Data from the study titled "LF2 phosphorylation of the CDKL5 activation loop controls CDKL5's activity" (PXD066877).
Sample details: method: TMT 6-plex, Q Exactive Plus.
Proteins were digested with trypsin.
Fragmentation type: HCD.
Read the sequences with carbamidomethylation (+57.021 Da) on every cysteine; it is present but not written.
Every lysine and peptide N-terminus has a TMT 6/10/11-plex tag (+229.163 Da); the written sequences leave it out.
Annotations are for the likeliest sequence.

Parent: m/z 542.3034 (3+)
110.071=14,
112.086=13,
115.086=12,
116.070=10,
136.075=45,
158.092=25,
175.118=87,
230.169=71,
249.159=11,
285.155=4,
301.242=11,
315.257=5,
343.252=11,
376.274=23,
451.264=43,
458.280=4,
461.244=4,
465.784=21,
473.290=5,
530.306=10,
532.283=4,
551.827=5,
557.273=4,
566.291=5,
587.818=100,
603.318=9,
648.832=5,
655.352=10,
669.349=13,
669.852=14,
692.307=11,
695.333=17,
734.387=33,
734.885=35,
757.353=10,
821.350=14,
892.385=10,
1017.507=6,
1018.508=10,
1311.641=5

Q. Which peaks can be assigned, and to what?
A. 175.118 y_1 +R, 451.264 y_3 +YI, 566.291 y_4 +D, 695.333 y_5 +E, 648.832 y_8++ +EKD, 458.280 b_2 +VE, 465.784 b_4++ +KD, 530.306 b_5++ +E, 587.818 b_6++ +D, 669.349 b_7++ +Y, 158.092 y_1-NH3, 301.242 a_1, 473.290 int KD, 112.086 immonium R-NH3, 136.075 immonium Y, 230.169 intact tag, 669.852 b_7++ M+1

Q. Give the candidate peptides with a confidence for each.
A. {"VEKDEDYIR": "99%"}

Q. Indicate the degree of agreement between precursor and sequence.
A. Theoretical m/z = 542.3031, thus error = +0.6 ppm.

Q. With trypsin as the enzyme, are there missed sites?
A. The sequence shows 1: after K3.